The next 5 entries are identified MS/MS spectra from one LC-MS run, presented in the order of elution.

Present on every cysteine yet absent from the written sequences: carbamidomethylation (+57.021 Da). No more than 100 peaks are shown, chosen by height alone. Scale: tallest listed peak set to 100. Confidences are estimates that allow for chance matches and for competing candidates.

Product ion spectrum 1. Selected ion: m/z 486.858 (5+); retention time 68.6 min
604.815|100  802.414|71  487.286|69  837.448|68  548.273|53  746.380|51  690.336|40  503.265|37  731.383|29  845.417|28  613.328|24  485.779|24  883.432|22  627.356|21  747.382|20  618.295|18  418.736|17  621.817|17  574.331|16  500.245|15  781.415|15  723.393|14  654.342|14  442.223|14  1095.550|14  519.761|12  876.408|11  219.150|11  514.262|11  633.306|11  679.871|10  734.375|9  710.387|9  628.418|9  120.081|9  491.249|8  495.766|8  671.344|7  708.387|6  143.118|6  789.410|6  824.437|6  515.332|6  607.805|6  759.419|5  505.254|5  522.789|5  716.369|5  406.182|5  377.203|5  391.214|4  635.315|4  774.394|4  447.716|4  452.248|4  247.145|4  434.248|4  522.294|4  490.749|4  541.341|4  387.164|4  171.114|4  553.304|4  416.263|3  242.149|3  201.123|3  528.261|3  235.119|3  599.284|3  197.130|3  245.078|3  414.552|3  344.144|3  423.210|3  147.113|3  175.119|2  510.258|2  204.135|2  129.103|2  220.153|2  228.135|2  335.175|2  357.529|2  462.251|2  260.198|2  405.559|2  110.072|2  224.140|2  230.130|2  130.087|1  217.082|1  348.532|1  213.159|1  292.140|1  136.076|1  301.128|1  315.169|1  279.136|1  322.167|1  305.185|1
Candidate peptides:
- QLLLDRDPHGNVQVAM[+15.9949]IHTEK (confidence 0.90)
Protein's organism: Toxoplasma gondii | Order not shown by the fragments: Q1-L2, L3-N11, Q13-V14, T19-E20
Marked peaks: immonium H 110.072; y1-H2O 129.103; y1-NH3 130.087; y1 147.113; b2-H2O 224.140; b2 242.149; int PHG 292.140; y3 377.203; int DRD 387.164; y10^3+ 391.214; int PHGN 406.182; b7-H2O^2+ 418.736; y7^2+ 423.210; int LDRD 500.245; int PHGNV 505.254; y4 514.262; y9-NH3^2+ 528.261; b11-NH3^2+ 621.817; y5 627.356; b12-NH3^2+ 671.344; b12^2+ 679.871; y6-CH4SO 710.387; y6 774.394; b7-NH3 837.448; y7 845.417

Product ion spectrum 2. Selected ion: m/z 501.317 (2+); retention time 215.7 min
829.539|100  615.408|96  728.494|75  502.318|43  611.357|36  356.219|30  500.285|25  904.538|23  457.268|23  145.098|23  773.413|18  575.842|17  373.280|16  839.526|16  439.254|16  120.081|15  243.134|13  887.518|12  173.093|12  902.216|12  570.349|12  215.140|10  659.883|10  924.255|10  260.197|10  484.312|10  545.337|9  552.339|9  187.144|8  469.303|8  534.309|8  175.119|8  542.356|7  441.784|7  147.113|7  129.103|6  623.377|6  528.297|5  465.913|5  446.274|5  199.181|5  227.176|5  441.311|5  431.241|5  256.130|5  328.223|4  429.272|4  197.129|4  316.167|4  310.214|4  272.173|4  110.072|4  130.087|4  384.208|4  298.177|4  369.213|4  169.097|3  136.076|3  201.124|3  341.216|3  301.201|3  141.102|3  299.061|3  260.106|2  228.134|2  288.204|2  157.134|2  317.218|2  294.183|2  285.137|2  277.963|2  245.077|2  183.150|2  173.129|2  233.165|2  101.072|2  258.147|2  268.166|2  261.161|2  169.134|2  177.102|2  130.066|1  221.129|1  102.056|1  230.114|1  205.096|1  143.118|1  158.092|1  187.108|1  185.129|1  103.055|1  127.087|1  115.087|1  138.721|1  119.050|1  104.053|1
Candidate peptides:
- TATLLELLK (confidence 0.99)
Protein's organism: Toxoplasma gondii | Order not shown by the fragments: T1-A2, L5-E6
Marked peaks: immonium E 102.056; y1-H2O 129.103; y1-NH3 130.087; a2 145.098; y1 147.113; b2 173.093; int TL-CO 187.144; int TL-H2O 197.129; int LL-CO 199.181; int TL 215.140; int LL 227.176; int LE 243.134; b3-H2O 256.130; y2 260.197; int TLL-H2O 310.214; int TLL 328.223; int LLE 356.219; b4-H2O 369.213; y3 373.280; y8-H2O^2+ 441.784; int TLLE 457.268; int LLEL 469.303; y4-H2O 484.312; y5 615.408; y6 728.494; y7 829.539

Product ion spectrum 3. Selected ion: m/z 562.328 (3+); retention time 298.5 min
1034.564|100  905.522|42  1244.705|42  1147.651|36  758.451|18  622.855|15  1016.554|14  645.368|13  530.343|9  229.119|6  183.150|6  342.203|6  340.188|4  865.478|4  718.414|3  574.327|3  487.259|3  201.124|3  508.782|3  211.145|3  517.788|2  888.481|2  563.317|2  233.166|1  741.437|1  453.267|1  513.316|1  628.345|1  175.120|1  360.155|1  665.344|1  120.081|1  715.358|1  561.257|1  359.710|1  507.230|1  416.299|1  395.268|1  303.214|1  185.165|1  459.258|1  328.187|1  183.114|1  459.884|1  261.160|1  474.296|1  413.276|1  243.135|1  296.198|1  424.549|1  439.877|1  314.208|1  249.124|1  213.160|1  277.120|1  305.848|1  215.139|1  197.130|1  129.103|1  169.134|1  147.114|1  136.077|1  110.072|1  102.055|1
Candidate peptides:
- IDLVPIEFLDNLKR (confidence 0.99)
Protein's organism: Toxoplasma gondii | Order not shown by the fragments: I1-D2
Marked peaks: immonium E 102.055; immonium F 120.081; int VP-CO 169.134; y1 175.120; int PI-CO 183.150; int LV-CO 185.165; int VP 197.130; a2 201.124; int PI 211.145; int LV 213.160; int IE-CO 215.139; b2 229.119; int FL-CO 233.166; int IE 243.135; int EF-CO 249.124; int FL 261.160; int EF 277.120; y2 303.214; a3 314.208; int DLV 328.187; int PIE 340.188; b3 342.203; y3 416.299; y7^2+ 453.267; int PIEF 487.259; y8-H2O^2+ 508.782; y4-NH3 513.316; y8^2+ 517.788; y4 530.343; y9^2+ 574.327; y10^2+ 622.855; y5-NH3 628.345; y5 645.368; y6 758.451; y7 905.522; y8-H2O 1016.554; y8 1034.564; y9 1147.651; y10 1244.705

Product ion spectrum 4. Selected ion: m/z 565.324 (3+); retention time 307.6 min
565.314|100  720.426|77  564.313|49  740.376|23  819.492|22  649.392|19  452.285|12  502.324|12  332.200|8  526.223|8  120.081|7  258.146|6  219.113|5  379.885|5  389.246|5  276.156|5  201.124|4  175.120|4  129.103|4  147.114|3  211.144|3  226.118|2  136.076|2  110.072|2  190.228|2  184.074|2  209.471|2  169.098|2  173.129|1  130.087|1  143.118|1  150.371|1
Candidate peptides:
- EGGIKFGSVVAFLLEK (confidence 0.90)
Protein's organism: Toxoplasma gondii | Order not shown by the fragments: E1-V9
Marked peaks: immonium F 120.081; y1-H2O 129.103; y1-NH3 130.087; y1 147.114; int AF 219.113; y2-H2O 258.146; y2 276.156; int AFL 332.200; y3 389.246; y4 502.324; y5 649.392; y6 720.426; y7 819.492

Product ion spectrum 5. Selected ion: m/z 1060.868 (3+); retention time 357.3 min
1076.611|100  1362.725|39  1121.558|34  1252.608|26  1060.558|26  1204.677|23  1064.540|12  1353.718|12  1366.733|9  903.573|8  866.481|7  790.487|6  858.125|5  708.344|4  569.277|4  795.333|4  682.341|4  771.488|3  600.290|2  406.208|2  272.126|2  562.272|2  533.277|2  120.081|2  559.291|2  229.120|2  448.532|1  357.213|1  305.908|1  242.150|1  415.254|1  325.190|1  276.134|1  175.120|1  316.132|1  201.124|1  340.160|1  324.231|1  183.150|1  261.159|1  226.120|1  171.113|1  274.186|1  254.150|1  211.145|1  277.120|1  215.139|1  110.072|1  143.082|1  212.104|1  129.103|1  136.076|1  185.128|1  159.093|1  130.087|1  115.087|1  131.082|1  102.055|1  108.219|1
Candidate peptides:
- AAEIFFETFNSPAM[+15.9949]FVSAQPILALYSSGR (confidence 0.90)
Protein's organism: Toxoplasma gondii | Order not shown by the fragments: I4-V16, S17-A18, P20-I21, L22-L24, S26-G28
Marked peaks: immonium E 102.055; a2 115.087; immonium F 120.081; immonium Y 136.076; b2 143.082; y1 175.120; int PI-CO 183.150; int LA 185.128; int PI 211.145; int QP 226.120; int IF 261.159; b3 272.126; y5-H2O^2+ 276.134; int FE 277.120; int PAM[+15.9949] 316.132; int PIL 324.231; y4 406.208; int PAM[+15.9949]FV 562.272; y5 569.277; y8 866.481; y10 1076.611; y11 1204.677; y13 1362.725

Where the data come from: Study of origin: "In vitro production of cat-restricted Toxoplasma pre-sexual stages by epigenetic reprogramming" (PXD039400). The study's record names Homo sapiens and Toxoplasma gondii RH. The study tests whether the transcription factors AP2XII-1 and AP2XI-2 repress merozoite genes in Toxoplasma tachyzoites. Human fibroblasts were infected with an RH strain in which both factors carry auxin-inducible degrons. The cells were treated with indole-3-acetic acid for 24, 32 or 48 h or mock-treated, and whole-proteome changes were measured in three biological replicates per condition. Infected human fibroblasts were lysed in cell lysis buffer. Proteins were stacked on a NuPAGE gel and digested in-gel with trypsin. NanoLC-MS/MS used a 200 cm µPAC column, a 360-min gradient and a Q Exactive HF. Conditions of this sample: strain: RH AP2XII-1 mAID / AP2XI-2 mAID; material: infected human foreskin fibroblast cells; genotype: AP2XII-1 and AP2XI-2 conditional double knockdown (auxin-inducible degron); treatment: indole-3-acetic acid (AP2 depletion); time: 48 h; medium: DMEM with 10% fetal bovine serum. Digestion was done with trypsin. Data were collected on Q Exactive HF.